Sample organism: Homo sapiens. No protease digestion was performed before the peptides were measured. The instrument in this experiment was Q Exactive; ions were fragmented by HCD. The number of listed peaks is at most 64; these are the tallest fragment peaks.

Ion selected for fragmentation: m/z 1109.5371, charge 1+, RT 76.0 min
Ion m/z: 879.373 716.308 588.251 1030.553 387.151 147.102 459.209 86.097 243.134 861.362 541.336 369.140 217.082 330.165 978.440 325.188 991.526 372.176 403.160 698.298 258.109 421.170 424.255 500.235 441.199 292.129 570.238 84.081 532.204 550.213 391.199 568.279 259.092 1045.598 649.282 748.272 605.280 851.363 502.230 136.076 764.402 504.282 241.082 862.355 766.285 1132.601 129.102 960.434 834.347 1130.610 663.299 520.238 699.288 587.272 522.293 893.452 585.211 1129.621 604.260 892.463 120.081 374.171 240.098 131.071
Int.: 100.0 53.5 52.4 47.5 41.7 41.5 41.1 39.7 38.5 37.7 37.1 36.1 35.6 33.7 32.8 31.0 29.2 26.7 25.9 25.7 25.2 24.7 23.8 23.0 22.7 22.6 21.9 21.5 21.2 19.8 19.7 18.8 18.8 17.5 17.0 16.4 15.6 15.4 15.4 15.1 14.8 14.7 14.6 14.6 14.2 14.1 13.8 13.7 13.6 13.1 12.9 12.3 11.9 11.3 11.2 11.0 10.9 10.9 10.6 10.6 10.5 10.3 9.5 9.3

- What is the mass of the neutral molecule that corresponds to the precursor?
  Using (m/z − 1.00728) × 1, the mass is 1108.530 Da.

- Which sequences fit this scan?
  SEIEEQYVL
Probability: 0.99
Other contenders: -

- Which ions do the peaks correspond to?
  L/I immonium	86.097
Y immonium	136.076
b2	217.082
b3	330.165
int. EEQ-H2O	369.140
int. EIE	372.176
int. EEQ	387.151
int. QYV	391.199
int. EQY-H2O	403.160
int. EQY	421.170
b4-H2O	441.199
b4	459.209
int. IEEQ	500.235
y4-H2O	504.282
int. EQYV	520.238
y4	522.293
int. EEQY	550.213
b5-H2O	570.238
b5	588.251
b6-H2O	698.298
b6-NH3	699.288
b6	716.308
b7-H2O	861.362
b7-NH3	862.355
b7	879.373
b8-H2O	960.434
b8	978.440

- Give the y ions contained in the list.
  y4.